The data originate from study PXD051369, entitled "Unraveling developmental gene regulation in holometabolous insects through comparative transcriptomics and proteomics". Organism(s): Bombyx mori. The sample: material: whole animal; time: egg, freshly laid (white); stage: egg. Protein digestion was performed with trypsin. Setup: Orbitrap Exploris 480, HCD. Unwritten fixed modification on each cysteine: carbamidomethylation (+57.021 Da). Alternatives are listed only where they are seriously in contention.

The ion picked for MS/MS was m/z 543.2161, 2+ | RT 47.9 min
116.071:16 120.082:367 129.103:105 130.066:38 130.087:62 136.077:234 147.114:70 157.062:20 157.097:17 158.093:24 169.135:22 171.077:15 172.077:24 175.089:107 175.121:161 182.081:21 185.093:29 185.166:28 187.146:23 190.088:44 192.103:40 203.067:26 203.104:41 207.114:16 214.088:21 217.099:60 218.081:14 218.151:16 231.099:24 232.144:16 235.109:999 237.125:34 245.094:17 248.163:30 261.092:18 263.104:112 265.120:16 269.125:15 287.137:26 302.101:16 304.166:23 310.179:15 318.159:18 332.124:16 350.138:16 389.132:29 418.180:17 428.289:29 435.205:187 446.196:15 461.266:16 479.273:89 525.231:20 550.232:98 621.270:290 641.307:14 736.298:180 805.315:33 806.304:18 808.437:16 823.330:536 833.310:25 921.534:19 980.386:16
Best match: DFSDADMER (almost certain)
Error: +4.1 ppm
Bonds covered: 7 of 8
Precursor neutral mass: 1084.418 Da
Order not fixed by the main ion series: D1-F2
Peak annotations: a2 at 235.11; y7 at 823.33; Imm-F at 120.08; y5 at 621.27; y3 at 435.21; y6 at 736.30; y1 at 175.12; b2 at 263.10; y4 at 550.23; y7-H2O at 805.32; int. SDAD at 389.13; int. SD at 203.07; y2-NH3 at 287.14; y1-NH3 at 158.09; y2 at 304.17; y7-NH3 at 806.30; int. ME at 261.09; y3-NH3 at 418.18; b2-H2O at 245.09; b3-H2O at 332.12; int. DAD at 302.10; b3 at 350.14